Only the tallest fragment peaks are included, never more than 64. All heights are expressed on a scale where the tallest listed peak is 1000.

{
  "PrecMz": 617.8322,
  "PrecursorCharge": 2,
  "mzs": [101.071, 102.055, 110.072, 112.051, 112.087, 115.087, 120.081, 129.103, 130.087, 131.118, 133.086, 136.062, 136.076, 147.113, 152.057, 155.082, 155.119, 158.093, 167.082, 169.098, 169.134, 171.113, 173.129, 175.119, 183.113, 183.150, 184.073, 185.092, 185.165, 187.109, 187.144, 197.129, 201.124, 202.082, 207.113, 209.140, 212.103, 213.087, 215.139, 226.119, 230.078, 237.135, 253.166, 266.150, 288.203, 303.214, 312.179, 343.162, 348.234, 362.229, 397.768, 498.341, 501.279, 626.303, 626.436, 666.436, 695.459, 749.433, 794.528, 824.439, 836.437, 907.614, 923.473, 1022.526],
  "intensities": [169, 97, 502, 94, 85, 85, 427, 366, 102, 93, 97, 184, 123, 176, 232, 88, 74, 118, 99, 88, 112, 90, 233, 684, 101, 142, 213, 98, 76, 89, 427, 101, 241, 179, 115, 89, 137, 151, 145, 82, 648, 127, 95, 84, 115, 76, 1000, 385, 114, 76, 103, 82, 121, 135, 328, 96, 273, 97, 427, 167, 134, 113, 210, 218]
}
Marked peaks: 147.113 is y1 +K, 303.214 is y2 +R, 626.436 is y5 +PLL, 230.078 is b2 +ND, 343.162 is b3 +L, 129.103 is y1-H2O, 130.087 is y1-NH3, 695.459 is y6-H3PO4, 348.234 is y6-H3PO4²⁺, 794.528 is y7-H3PO4, 397.768 is y7-H3PO4²⁺, 907.614 is y8-H3PO4, 202.082 is a2, 112.087 is imm. R-NH3
Proposed peptide: NDLVS(+79.97)PLLRK
Assignment confidence: 99%
Alternative assignments: none found
Modifications: phosphorylation on S5 | Molecular formula: C51H92N15O18P | Monoisotopic mass: 1233.6482 Da | Intensity explained: 28% | Source protein: DUF4045 domain-containing protein (NCU00219, Q7RXK8) | Observed mass: 1233.650 Da | Residues the ladder does not order: N1-D2, V4-S5, P6-L8

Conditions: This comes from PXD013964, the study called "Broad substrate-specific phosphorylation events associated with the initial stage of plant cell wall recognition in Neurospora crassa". Source species: Neurospora crassa. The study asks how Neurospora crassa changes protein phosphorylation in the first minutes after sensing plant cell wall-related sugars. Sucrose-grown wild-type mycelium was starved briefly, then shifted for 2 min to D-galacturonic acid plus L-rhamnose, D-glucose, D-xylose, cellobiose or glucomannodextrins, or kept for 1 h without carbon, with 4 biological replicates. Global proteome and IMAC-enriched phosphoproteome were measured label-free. Sample conditions: strain: FGSC 2489; genotype: wild type; medium: Vogel's salts, pre-grown on 2% sucrose; treatment: glucomannodextrins; dose: 2 mM; time: 2 minute; extract: IMAC phosphopeptide enrichment. Protease for the digest: trypsin. Acquisition instrument: Q Exactive.